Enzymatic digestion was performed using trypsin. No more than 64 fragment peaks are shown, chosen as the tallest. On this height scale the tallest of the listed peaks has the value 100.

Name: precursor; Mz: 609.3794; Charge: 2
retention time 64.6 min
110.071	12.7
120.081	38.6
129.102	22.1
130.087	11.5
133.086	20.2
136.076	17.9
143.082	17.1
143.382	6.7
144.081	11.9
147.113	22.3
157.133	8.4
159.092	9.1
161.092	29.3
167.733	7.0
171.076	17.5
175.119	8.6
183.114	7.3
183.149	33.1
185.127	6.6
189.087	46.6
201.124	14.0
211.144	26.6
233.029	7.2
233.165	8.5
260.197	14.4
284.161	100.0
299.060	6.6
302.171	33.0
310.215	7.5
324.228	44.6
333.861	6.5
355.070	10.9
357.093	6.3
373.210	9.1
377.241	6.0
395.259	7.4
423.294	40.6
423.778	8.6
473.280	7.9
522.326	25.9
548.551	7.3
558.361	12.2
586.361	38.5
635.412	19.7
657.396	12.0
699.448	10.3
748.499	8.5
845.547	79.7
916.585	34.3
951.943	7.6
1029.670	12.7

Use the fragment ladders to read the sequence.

At charge 2+, a precursor m/z of 609.3794 gives a neutral mass of 1216.744 Da.

y ions in order from the C-terminus, measured from water plus a proton (19.018):
y1 147.113: +128.095 = K
y2 260.197: +113.084 = L/I
y4 522.326: +262.129 = a gap, perhaps V + Y
y5 635.412: +113.086 = L/I
y6 748.499: +113.087 = L/I
y7 845.547: +97.048 = P
y8 916.585: +71.038 = A
y9 1029.670: +113.085 = L/I
Remainder from the last y ion to MH+: 188.08 = a gap, perhaps G + M, or S + T

b series | from N-terminus | start H+ (1.007):
b2 189.087: +188.080 = a gap, perhaps G + M, or S + T
b3 302.171: +113.084 = L/I
b4 373.210: +71.039 = A

Together the steps give <gap 188.080>LAPLL<gap 262.129>LK, with each open stretch written as its mass. Each L may be isoleucine.

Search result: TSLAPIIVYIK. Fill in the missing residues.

- TS: calculated 188.080, observed 188.080
- VY: calculated 262.132, observed 262.129
Its calculated mass is 1216.743 Da, and the precursor gives 1216.744.

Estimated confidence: 99%
Peak labels: 147.11 = y(1), 260.20 = y(2), 522.33 = y(4), 635.41 = y(5), 748.50 = y(6), 845.55 = y(7), 916.59 = y(8), 1029.67 = y(9), 189.09 = b(2), 302.17 = b(3), 373.21 = b(4), 129.10 = y(1)-H2O, 130.09 = y(1)-NH3, 171.08 = b(2)-H2O, 284.16 = b(3)-H2O, 161.09 = a(2), 157.13 = internal LA-CO, 183.11 = internal SL-H2O, 183.15 = internal PI-CO, 185.13 = internal LA, 201.12 = internal SL, 211.14 = internal PI, 324.23 = internal PII, 423.29 = internal PIIV, 586.36 = internal PIIVY, 699.45 = internal PIIVYI, 136.08 = imm(Y)